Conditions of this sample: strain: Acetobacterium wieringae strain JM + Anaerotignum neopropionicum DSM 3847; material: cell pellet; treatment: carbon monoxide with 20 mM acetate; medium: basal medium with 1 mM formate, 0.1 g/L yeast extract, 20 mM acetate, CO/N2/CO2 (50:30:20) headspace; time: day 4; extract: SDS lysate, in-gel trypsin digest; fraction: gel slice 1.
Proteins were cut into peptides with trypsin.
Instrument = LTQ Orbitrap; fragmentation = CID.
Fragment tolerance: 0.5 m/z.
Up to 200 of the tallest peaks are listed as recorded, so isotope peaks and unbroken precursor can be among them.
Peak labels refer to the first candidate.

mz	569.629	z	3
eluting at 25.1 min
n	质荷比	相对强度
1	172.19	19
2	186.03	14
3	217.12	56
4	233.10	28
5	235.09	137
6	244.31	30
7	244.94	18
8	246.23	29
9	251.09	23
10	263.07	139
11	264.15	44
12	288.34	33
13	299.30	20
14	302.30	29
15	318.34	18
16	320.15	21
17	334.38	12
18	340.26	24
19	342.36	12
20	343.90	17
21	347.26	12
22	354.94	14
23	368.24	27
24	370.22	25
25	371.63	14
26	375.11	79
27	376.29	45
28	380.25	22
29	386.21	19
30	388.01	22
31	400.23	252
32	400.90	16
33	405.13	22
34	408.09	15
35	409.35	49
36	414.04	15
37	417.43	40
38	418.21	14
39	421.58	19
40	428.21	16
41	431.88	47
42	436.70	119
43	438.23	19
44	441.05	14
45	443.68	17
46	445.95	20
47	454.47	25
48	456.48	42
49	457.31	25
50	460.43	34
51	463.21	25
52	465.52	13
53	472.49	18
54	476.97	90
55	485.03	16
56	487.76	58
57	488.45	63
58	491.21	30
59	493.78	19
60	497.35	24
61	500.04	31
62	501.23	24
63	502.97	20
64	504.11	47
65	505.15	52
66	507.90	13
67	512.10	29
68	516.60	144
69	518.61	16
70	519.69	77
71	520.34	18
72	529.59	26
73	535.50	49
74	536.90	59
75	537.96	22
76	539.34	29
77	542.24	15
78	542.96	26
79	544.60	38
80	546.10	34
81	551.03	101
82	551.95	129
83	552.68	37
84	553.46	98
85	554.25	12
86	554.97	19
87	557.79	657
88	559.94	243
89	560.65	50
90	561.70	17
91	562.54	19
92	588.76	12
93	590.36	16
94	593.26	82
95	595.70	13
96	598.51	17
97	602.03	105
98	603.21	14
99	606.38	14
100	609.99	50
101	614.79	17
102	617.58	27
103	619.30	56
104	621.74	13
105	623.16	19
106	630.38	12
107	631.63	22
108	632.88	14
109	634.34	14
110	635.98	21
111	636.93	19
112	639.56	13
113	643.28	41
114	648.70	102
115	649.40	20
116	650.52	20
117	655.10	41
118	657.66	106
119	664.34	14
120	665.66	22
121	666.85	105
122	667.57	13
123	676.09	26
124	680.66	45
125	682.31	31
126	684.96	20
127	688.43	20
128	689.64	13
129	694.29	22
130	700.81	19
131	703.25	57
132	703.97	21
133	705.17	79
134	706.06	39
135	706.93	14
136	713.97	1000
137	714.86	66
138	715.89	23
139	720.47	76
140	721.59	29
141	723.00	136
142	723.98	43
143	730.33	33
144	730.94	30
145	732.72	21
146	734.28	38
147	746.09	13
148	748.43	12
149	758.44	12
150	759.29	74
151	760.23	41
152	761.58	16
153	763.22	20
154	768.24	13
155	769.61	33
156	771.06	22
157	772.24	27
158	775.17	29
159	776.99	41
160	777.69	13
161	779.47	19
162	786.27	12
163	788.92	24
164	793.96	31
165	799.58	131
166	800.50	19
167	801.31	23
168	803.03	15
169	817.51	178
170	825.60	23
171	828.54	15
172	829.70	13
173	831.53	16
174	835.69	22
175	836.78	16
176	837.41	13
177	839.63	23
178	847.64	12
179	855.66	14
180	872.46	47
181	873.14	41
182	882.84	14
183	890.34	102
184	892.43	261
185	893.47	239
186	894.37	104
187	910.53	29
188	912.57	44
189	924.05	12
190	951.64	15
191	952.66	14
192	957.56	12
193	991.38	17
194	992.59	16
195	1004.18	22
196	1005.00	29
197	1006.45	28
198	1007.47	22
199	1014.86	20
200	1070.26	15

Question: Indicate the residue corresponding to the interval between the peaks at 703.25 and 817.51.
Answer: The observed gap, 114.26, agrees with the residue mass of asparagine (N), 114.04.

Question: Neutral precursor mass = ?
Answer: Computed: 1705.865 Da. Method: (m/z − 1.00728) × 3.

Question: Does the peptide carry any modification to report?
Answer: No, there is none to report.

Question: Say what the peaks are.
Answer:
| m/z | ion |
|---|---|
| 713.97 | y(13)-H2O^2 |
| 400.23 | y(7)-H2O^2 |
| 817.51 | y(7) |
| 516.60 | y(9)^2 |
| 263.07 | b(2) |
| 235.09 | a(2) |
| 723.00 | y(13)^2 |
| 436.70 | b(8)-H2O^2 |
| 602.03 | y(11)^2 or y(5) |
| 890.34 | b(8) |
| 553.46 | b(10)^2 |
| 593.26 | y(11)-NH3^2 or y(11)-H2O^2 |
| 375.11 | y(3) |
| 703.25 | y(6) |
| 619.30 | b(5) |
| 505.15 | b(4) |

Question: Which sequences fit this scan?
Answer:
  YVLENGTINTNLNNK (confident, 99%)